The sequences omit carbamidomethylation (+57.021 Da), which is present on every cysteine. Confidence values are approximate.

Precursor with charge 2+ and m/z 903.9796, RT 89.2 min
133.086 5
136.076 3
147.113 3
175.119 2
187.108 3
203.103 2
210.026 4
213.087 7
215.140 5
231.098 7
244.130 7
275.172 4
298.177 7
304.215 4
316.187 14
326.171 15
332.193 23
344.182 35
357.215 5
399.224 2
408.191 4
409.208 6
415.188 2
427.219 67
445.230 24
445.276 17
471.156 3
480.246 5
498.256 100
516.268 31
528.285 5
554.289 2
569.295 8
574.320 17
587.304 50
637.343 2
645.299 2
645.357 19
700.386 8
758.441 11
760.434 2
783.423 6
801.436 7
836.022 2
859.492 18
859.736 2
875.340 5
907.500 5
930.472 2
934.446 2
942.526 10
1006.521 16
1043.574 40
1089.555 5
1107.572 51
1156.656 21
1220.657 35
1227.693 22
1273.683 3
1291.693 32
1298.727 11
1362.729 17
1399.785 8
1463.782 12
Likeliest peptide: [Formyl]-TTLTAAITM[Oxidation]TLAELGGAK (leaning, 70%) or T[Formyl]TLTAAITM[Oxidation]TLAELGGAK (doubtful, 10%) or TT[Formyl]LTAAITM[Oxidation]TLAELGGAK (doubtful, 10%)
Same sequence; the site is what is uncertain.
Species: Synechocystis sp.
Fragment matches for the first candidate: {"y1": 147.11, "y3": 275.17, "y4": 332.19, "y5": 445.28, "y6": 574.32, "y7": 645.36, "y8": 758.44, "y9": 859.49, "y10": 1006.52, "y11": 1107.57, "y11++": 554.29, "y12": 1220.66, "y13": 1291.69, "y14": 1362.73, "y15": 1463.78, "b2": 231.10, "b3": 344.18, "b4": 445.23, "b5": 516.27, "b6": 587.30, "b7": 700.39, "b8": 801.44, "y10-CH4SO": 942.53, "y11-CH4SO": 1043.57, "y11-H2O": 1089.56, "y12-CH4SO": 1156.66, "y13-CH4SO": 1227.69, "y13-H2O": 1273.68, "y13-H2O++": 637.34, "y14-CH4SO": 1298.73, "y15-CH4SO": 1399.79, "b2-H2O": 213.09, "b3-H2O": 326.17, "b4-H2O": 427.22, "b5-H2O": 498.26, "b6-H2O": 569.30, "b8-H2O": 783.42, "a2": 203.10, "a3": 316.19, "int TL": 215.14, "int TAA": 244.13, "int LTAA": 357.22}

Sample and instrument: The analysed material came from Synechocystis sp. PCC 6803 substr. GT-I. Sample details: strain: PCC 6803 substrain GT-I; material: cells; medium: BG-11; setting: turbidostat photobioreactor, artificial day-night light regime, 7% CO2. Proteolysis: trypsin. Spectra were recorded on Q Exactive HF using HCD fragmentation.